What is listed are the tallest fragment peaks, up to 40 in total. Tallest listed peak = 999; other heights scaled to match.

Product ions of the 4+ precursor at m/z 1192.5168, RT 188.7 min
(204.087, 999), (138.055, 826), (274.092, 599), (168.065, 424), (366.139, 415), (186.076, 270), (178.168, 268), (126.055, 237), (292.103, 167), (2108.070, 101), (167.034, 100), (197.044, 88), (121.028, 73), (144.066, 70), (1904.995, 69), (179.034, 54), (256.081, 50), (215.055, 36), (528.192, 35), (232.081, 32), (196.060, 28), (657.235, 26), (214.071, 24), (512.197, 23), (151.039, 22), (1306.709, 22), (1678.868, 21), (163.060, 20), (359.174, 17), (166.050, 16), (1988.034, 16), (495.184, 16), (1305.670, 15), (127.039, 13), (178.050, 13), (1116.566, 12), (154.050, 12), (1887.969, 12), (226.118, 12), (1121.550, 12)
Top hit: no reliable match
Observed mass: 4766.038 Da

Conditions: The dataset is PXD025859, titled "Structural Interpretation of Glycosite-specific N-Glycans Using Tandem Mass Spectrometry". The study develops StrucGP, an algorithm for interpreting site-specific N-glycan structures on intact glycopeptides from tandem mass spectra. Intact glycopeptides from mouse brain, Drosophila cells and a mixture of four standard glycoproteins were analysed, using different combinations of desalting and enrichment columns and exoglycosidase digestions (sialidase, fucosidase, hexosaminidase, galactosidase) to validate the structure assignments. Sample details: organism: Mus musculus; material: brain; treatment: untreated; extract: C18 desalting, MAX then HILIC glycopeptide enrichment. The digestion used trypsin. Fragmentation by HCD; spectra measured on Orbitrap Fusion Lumos.